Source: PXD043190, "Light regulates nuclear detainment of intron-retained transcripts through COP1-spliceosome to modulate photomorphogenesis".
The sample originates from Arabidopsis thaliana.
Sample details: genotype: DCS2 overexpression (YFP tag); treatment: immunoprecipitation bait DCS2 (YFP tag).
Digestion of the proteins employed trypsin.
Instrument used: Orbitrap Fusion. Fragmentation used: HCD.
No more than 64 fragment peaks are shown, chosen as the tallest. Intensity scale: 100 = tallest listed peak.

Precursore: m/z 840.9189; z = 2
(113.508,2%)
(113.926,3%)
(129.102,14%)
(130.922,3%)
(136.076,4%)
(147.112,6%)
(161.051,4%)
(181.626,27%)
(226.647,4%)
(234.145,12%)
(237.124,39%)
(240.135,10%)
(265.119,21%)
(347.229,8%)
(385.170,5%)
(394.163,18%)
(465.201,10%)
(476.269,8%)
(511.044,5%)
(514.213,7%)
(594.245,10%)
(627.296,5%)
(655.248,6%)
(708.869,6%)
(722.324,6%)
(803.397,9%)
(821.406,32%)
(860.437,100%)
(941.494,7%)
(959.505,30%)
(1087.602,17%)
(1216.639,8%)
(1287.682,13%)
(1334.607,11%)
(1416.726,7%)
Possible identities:
* TYEAEKVPTGEELSK, 99%
Formula: C73H117N17O28 | Theoretical neutral mass: 1679.8254 Da | Share of listed intensity explained: 87% | Bonds covered: 10 of 14 | Order not shown by the fragments: T1-Y2, P8-E11
What each peak is:
ion	m/z
y8	860.44
a2	237.12
b7	821.41
y9	959.51
b2	265.12
b3	394.16
y10	1087.60
y1-H2O	129.10
y12	1287.68
y2	234.15
b12	1334.61
b5	594.25
b4	465.20
b7-H2O	803.40
y3	347.23
y4	476.27
y11	1216.64
internal PTGEE	514.21
y9-H2O	941.49
y13	1416.73
y1	147.11
y13++	708.87
b6	722.32
internal PTGEEL	627.30
internal PTGE	385.17
immonium Y	136.08